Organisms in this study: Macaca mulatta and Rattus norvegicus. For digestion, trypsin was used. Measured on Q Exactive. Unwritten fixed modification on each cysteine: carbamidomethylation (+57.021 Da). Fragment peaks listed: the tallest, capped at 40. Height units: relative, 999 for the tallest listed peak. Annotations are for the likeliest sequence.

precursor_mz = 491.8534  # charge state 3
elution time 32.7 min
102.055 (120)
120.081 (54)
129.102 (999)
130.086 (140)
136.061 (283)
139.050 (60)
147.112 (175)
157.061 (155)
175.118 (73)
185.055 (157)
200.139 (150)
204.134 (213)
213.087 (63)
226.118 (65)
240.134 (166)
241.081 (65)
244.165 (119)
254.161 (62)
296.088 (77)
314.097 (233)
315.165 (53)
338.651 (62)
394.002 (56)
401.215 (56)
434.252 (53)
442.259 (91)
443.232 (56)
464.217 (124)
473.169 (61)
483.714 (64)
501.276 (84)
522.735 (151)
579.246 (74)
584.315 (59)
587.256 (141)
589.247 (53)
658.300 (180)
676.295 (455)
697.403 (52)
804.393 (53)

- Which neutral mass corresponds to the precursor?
  It is 1472.538 Da, since (m/z − 1.00728) × 3 gives that value.

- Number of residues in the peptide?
  It has 12 residues.

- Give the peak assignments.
  147.112 (y1), 204.134 (y2), 464.217 (y4), 579.246 (y5), 676.295 (y6), 338.651 (y6++), 804.393 (y7), 129.102 (y1-H2O), 130.086 (y1-NH3), 315.165 (y3-H2O), 522.735 (y9-H2O++), 587.256 (y10-H2O++), 185.055 (b2-H3PO4), 314.097 (b3-H3PO4), 473.169 (int PDME), 102.055 (imm E)

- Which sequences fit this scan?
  {"S[Phospho]DEEEKPDMEGK": "99%"}

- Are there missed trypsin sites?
  Zero.

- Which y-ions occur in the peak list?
  y1, y2, y4, y5, y6 and y7.